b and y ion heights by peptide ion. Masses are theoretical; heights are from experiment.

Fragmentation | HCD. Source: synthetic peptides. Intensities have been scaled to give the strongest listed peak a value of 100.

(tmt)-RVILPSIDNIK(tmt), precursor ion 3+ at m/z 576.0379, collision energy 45
[193.639:32] (b1++)
[243.174:17] (b2++)
[299.716:22] (b3++)
[356.258:18] (b4++)
[376.276:100] (y1)
[386.271:27] (b1)
[404.784:22] (b5++)
[448.300:23] (b6++)
[485.340:14] (b2)
[489.360:30] (y2)
[504.842:3] (b7++)
[562.355:23] (b8++)
[598.424:25] (b3)
[603.403:35] (y3)
[619.377:4] (b9++)
[711.508:25] (b4)
[718.430:31] (y4)
[808.561:2] (b5)
[831.514:5] (y5)
[895.593:19] (b6)
[918.546:6] (y6)
[1008.677:1] (b7)
[1015.599:4] (y7)
[1123.704:13] (b8)
[1237.747:4] (b9)

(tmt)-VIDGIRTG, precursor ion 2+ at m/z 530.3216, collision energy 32
[177.087:8] (y2)
[329.239:17] (b1)
[333.188:2] (y3)
[442.282:23] (b6++)
[492.806:5] (b7++)
[503.294:100] (y5)
[557.350:81] (b3)
[614.371:25] (b4)
[618.321:8] (y6)
[727.455:20] (b5)
[731.405:26] (y7)

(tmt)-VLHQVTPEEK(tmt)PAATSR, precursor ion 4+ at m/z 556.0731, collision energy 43
[175.119:15] (y1)
[262.151:3] (y2)
[290.194:33] (b3++)
[301.666:2] (y6++)
[329.239:51] (b1)
[354.224:89] (b4++)
[363.199:3] (y3)
[403.758:6] (b5++)
[434.236:4] (y4)
[438.912:1] (y10+++)
[442.323:100] (b2)
[454.282:1] (b6++)
[480.295:15] (y7++)
[505.273:4] (y5)
[544.817:15] (y8++)
[579.382:57] (b3)
[602.326:20] (y6)
[609.338:9] (y9++)
[657.864:58] (y10++)
[707.440:5] (b4)
[708.388:16] (y11++)
[757.922:5] (y12++)
[806.509:1] (b5)
[1217.669:1] (y9)
[1314.721:1] (y10)

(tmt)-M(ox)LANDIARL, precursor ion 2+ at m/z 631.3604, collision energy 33
[132.102:2] (y1)
[288.203:5] (y2)
[359.240:21] (y3)
[377.206:15] (b1)
[472.324:100] (y4)
[490.290:7] (b2)
[561.327:4] (b3)
[565.813:15] (b8++)
[587.351:3] (y5)
[675.370:2] (b4)
[701.394:3] (y6)
[772.431:7] (y7)
[790.397:21] (b5)
[885.515:8] (y8)
[903.481:3] (b6)
[974.518:3] (b7)